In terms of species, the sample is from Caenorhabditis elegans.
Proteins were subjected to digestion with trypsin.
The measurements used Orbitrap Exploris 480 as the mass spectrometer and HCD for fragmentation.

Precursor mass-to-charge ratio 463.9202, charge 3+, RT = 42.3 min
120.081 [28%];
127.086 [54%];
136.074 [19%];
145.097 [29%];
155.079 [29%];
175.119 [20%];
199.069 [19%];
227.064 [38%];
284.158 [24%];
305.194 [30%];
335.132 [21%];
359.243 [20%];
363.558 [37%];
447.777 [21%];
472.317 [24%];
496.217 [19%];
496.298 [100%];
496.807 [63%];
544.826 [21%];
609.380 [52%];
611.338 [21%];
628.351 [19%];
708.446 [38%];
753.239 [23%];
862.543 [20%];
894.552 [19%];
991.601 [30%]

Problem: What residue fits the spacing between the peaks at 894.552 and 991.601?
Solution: Gap of 97.049 observed, consistent with residue mass 97.053 for proline (P).

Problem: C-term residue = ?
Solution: Arginine, symbol R.

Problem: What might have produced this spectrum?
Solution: {"EDGPPSVVHLLAR": "secure"}

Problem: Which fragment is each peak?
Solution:
175.119 → y1
359.243 → y3
472.317 → y4
609.380 → y5
305.194 → y5(2+)
708.446 → y6
894.552 → y8
447.777 → y8(2+)
991.601 → y9
496.298 → y9(2+)
544.826 → y10(2+)
363.558 → y10(3+)
227.064 → b2-H2O
127.086 → int GP-CO
155.079 → int GP
284.158 → int PSV